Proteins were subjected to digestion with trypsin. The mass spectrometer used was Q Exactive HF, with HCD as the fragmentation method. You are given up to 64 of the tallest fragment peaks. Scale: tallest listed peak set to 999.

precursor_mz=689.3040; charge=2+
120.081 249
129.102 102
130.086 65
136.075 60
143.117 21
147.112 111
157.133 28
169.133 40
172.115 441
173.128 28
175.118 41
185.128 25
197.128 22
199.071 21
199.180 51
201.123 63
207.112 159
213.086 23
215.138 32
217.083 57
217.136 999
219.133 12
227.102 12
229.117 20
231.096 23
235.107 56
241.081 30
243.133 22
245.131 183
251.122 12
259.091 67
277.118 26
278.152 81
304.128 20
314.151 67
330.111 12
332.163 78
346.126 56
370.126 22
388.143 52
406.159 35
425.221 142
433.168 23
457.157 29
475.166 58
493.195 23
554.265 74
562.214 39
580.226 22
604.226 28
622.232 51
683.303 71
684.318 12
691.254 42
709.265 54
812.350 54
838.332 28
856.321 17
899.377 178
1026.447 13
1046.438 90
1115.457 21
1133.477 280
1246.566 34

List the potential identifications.
#1 MLSFSEEEFMK (confident, 99%)

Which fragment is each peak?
{"217.136": "a2+", "1133.477": "y9+", "120.081": "immonium F", "245.131": "b2+", "899.377": "y7+", "207.112": "internal SF-CO", "425.221": "y3+", "147.112": "y1+", "129.102": "y1-H2O+", "1046.438": "y8+", "278.152": "y2+", "332.163": "b3+", "554.265": "y4+", "683.303": "y5+", "259.091": "internal EE", "314.151": "b3-H2O+", "130.086": "y1-NH3+", "201.123": "internal LS", "475.166": "internal SEEE", "217.083": "internal SE", "346.126": "internal SEE", "235.107": "internal SF", "812.350": "y6+", "406.159": "internal EEF", "1246.566": "y10+", "241.081": "internal EE-H2O", "173.128": "internal LS-CO", "277.118": "internal EF", "231.096": "internal EE-CO", "1115.457": "y9-H2O+", "199.071": "internal SE-H2O"}

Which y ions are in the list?
y1, y2, y3, y4, y5, y6, y7, y8, y9 and y10.

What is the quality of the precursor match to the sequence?
Expected m/z 689.3069; deviation -4.2 ppm.

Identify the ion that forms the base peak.
The signal at m/z 217.136 corresponds to a2+, namely the first 2 residues (ML), charge 1+, minus CO.

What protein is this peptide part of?
Testis-expressed protein 9 (Tex9, Q9D845), residues 370 to 380.